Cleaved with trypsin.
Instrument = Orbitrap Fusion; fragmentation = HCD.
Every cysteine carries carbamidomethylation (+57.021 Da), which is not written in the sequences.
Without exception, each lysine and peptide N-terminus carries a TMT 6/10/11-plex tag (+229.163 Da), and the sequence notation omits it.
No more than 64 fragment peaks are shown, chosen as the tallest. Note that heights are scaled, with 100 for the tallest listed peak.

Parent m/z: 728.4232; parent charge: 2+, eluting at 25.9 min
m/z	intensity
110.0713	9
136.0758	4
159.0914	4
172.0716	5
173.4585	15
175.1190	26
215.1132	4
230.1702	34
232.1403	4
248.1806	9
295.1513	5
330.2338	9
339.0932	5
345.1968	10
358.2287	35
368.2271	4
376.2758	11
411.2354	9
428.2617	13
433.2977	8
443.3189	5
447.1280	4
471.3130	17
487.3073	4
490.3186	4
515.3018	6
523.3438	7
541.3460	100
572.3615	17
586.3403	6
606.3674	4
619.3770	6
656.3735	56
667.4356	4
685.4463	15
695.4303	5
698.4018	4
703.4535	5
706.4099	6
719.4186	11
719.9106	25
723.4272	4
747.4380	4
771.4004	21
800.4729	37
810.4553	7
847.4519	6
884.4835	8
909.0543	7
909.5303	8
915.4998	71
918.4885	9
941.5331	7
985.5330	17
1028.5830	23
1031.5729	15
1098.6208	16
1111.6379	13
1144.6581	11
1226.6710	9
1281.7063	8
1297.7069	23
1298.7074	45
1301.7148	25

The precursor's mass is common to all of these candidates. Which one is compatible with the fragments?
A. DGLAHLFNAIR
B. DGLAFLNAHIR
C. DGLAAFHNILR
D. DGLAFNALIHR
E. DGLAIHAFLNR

D, sequence DGLAFNALIHR.

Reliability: probable, 90%
Fragment annotation:
- immonium H, 110.07
- y1, 175.12
- whole tag, 230.17
- y2-NH3, 295.15
- b1, 345.20
- a3, 487.31
- b3, 515.30
- b4, 586.34
- prec-H2O²⁺, 719.42
- prec-NH3²⁺, 719.91
- y6, 723.43
- b6, 847.45
- b7, 918.49
- y8, 941.53
- b8, 1031.57
- y10, 1111.64
- b9, 1144.66
- b10, 1281.71